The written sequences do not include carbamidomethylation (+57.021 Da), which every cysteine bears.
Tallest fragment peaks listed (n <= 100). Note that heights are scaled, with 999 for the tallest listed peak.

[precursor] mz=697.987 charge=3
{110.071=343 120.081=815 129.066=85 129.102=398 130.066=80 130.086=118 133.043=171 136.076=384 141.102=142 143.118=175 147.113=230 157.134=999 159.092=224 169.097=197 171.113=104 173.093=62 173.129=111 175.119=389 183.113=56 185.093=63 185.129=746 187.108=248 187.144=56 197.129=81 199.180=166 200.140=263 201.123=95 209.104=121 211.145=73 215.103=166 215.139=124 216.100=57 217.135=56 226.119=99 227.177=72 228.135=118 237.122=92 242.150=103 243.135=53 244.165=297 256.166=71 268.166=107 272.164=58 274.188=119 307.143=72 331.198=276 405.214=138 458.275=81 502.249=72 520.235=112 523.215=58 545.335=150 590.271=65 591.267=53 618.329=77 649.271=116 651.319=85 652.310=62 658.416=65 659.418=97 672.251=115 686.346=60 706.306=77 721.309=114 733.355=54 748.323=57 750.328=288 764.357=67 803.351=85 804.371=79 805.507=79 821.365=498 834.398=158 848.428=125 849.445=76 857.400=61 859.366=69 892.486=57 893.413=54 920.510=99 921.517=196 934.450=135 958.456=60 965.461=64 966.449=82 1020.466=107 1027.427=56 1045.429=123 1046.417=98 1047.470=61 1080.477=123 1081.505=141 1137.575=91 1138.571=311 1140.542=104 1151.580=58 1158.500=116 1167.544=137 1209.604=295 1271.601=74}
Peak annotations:
175.12 → y1 +R
405.21 → y3 +TE
520.24 → y4 +D
649.27 → y5 +E
750.33 → y6 +T
821.37 → y7 +A
934.45 → y8 +I
672.25 → b5
1045.43 → b8 +PFE
523.22 → b8^2
1158.50 → b9 +L
1271.60 → b10 +I
803.35 → y7-H2O
1027.43 → b8-H2O
110.07 → immonium H
120.08 → immonium F
133.04 → immonium C(cam)
159.09 → immonium W
Leading candidate: WCSHTPFELIATEDTER
Probability correct: 99%
Mods: only the fixed ones | Elemental formula: C91H134N24O31S | Theoretical neutral mass: 2090.9368 Da | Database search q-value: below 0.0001 | Observed mass: 2090.939 Da

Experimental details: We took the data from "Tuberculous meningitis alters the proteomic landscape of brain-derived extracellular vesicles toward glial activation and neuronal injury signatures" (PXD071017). The sample was prepared from Oryctolagus cuniculus. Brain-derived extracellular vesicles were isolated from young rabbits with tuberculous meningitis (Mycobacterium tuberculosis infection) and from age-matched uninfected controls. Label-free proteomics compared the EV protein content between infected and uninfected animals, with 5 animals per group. The sample: material: brain-derived extracellular vesicles. Protease for the digest: trypsin. Which instrument? Orbitrap Exploris 240.